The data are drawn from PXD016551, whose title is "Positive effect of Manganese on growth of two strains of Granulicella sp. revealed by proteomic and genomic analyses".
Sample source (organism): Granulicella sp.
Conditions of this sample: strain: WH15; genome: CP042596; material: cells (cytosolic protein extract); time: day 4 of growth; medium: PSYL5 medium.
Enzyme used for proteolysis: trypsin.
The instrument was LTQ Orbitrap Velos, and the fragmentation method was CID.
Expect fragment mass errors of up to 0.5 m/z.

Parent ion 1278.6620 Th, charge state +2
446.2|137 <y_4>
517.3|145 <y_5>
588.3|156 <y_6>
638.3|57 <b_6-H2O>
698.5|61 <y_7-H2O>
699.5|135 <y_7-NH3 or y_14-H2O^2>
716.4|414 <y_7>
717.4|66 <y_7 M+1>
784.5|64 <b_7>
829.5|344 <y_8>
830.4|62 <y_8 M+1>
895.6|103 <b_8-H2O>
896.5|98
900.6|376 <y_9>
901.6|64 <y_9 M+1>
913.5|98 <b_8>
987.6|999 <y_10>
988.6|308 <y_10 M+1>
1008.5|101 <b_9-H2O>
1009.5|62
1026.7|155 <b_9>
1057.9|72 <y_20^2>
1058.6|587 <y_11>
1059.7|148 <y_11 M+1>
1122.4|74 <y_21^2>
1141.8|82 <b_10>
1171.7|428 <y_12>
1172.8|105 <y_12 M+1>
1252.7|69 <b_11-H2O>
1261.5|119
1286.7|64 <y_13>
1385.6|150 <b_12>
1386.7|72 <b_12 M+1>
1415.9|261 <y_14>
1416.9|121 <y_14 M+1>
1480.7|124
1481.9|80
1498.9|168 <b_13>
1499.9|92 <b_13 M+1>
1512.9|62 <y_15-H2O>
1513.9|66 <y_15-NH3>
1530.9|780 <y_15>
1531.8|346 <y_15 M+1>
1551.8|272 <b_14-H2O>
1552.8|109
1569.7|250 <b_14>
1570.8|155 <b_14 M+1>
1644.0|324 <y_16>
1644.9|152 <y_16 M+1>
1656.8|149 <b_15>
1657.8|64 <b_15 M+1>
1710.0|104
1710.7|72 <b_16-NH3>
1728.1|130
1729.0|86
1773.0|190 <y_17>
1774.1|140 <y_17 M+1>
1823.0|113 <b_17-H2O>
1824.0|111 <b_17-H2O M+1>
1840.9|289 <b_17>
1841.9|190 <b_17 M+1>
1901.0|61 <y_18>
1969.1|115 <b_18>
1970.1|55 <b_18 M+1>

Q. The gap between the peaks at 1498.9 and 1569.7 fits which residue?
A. Subtraction gives 70.8, which matches the residue mass of alanine (A) (71.0).

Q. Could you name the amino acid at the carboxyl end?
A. That is lysine (K).

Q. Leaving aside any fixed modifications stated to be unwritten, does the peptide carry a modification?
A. Negative.

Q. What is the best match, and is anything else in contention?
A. TIVEVNQEIDEDLASAIQAAGIEK - 99%

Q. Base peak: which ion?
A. The ion at m/z 987.6 is y_10, corresponding to the last 10 residues (SAIQAAGIEK), charge 1+.

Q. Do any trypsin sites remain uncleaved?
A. It has none.